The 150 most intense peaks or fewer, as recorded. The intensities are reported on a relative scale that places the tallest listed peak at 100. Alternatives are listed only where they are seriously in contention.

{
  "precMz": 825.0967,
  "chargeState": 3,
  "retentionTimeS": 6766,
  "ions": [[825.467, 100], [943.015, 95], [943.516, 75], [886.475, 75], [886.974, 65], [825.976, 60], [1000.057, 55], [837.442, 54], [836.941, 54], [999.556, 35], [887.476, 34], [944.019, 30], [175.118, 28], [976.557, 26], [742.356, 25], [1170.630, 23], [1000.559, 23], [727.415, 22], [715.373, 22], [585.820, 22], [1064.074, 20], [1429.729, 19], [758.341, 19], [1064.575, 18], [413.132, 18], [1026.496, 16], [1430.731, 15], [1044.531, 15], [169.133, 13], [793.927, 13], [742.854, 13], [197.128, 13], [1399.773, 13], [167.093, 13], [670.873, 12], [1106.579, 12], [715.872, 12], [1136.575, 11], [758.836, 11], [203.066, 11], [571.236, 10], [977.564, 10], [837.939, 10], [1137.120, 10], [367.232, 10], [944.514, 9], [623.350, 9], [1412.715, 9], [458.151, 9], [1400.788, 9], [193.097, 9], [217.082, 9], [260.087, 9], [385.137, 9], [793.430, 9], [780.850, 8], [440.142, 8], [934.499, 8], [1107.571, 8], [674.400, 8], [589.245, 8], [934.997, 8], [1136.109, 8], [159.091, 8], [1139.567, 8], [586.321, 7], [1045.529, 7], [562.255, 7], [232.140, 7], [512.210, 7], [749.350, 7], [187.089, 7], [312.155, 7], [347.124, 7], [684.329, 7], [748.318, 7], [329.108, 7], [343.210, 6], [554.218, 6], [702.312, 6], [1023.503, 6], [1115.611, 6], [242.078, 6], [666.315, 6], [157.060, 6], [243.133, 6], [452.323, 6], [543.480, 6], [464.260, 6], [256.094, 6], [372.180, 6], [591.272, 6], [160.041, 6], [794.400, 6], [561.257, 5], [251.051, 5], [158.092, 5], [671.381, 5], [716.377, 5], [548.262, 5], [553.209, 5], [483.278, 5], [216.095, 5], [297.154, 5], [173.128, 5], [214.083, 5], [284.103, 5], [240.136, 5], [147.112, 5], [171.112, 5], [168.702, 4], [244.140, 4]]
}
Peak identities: y1 +R at 175.12 | y5 at 623.35 | y13 at 1429.73 | y13^2+ at 715.37 | y14^2+ +R at 793.43 | y15^2+ +S at 836.94 | y16^2+ +V at 886.48 | y17^2+ +L at 943.02 | y18^2+ +L at 999.56 | y19^2+ +E at 1064.07 | y21^2+ +GS at 1136.11 | b2 +SD at 203.07 | b3 +G at 260.09 | b6 +SEL at 589.25 | b10 at 1044.53 | y1-NH3 at 158.09 | y13-NH3 at 1412.72 | y17-NH3^2+ at 934.50 | b3-H2O at 242.08 | b4-H2O at 329.11 | b5-H2O at 458.15 | b6-H2O at 571.24 | SE internal at 217.08 | EL internal at 243.13 | SR internal at 244.14 | VSR internal at 343.21 | y13^2+ isotope at 715.87 | y13^2+ 2nd isotope at 716.38 | y14^2+ isotope at 793.93 | y15^2+ isotope at 837.44 | y15^2+ 2nd isotope at 837.94 | y16^2+ isotope at 886.97 | y16^2+ 2nd isotope at 887.48 | y17-NH3^2+ isotope at 935.00 | y17^2+ isotope at 943.52 | y17^2+ 2nd isotope at 944.02 | y17^2+ 3rd isotope at 944.51 | y18^2+ isotope at 1000.06 | y18^2+ 2nd isotope at 1000.56 | b10 isotope at 1045.53 | y19^2+ isotope at 1064.58 | y13 isotope at 1430.73
What it could be:
#1 SDGSELLVSRPPEGANQLTISFR: 99%
Formula: C106H173N31O37
Precursor mass error: +3.0 ppm
Matched intensity: 55%
Backbone bonds with an ion: 11 of 22
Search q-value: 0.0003
Neutral mass: 2472.268 Da
Stretches of unproven order: S1-D2, P11-L18, T19-F22

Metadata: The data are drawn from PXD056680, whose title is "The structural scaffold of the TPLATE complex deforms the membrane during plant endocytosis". Sample source (organism): Arabidopsis thaliana. The proteins underwent trypsin digestion.